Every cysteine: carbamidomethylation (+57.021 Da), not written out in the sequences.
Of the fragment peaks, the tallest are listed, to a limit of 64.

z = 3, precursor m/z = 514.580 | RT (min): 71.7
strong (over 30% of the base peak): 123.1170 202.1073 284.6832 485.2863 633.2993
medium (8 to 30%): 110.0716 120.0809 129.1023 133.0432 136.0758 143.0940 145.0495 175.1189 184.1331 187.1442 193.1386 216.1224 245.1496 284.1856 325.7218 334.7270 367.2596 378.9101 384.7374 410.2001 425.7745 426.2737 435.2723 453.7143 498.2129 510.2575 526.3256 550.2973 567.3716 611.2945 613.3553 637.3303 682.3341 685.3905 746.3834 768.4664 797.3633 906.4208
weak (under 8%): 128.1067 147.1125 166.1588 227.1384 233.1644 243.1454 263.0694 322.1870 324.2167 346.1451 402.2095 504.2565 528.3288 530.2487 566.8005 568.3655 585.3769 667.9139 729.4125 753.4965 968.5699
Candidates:
1) M(+15.99)DFILSHALYCR: 99%
Modifications: oxidation on M1
Formula: C68H104N18O19S2
Calculated monoisotopic mass: 1540.7167 Da
Share of listed intensity explained: 20%
Bonds covered: 9 of 11
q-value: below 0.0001
Protein match: UDP-glucose:glycoprotein glucosyltransferase 1 (Uggt1, Q6P5E4)
Location: 870-881
Organism: Mus musculus
What each peak is:
110.0716	immonium H
120.0809	immonium F
133.0432	immonium C(cam)
136.0758	immonium Y
175.1189	y1+
263.0694	b2+
410.2001	y6++
453.7143	y7++
498.2129	y3+
510.2575	y8++
566.8005	y9++
611.2945	y4+
682.3341	y5+
906.4208	y7+

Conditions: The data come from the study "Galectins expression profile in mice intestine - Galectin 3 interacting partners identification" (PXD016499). Source organism: Mus musculus. Sample conditions: strain: C57BL/6; material: jejunum enterocytes. Digestion of the proteins employed trypsin. Fragmentation by HCD.